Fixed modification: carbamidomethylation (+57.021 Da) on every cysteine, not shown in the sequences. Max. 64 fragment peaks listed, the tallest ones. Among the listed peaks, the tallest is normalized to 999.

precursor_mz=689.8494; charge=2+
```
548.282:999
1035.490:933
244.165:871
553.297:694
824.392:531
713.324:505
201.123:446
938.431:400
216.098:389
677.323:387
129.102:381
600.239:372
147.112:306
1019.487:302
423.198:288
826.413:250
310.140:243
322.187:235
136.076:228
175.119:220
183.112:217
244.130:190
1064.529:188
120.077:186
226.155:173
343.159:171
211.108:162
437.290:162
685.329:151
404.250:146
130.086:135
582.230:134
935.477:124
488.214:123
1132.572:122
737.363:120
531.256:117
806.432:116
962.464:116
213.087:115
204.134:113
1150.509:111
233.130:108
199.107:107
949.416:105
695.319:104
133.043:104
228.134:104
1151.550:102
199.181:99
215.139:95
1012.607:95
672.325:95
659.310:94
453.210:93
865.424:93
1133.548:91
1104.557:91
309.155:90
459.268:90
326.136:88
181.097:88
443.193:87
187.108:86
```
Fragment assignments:
y1 +K 147.112
y2 +G 204.134
y4 +SL 404.250
y10 1064.529
b2 +TN 216.098
y1-H2O 129.102
y1-NH3 130.086
y2-NH3 187.108
Interpretation: TNVEESMALSLGK
Certainty: high
Mods: none
Formula: C57H99N15O22S
Calculated mass: 1377.6810 Da
Explained intensity: 12%
Source protein: Tetratricopeptide repeat protein 29 (g.19467, A0A1B6EWT9)
Position in protein: 236-248
Observed mass: 1377.684 Da
Residues whose order the peaks leave open: T1-N2, E4-L9, S10-L11

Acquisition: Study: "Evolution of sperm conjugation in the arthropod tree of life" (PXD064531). Experimental condition: organism: Cuerna striata; material: spermatostyles (pooled from several males); extract: SDS-PAGE gel slice, in-gel tryptic digest; fraction: gel slice 2. The proteins underwent trypsin digestion. Instrument: Orbitrap Fusion Lumos.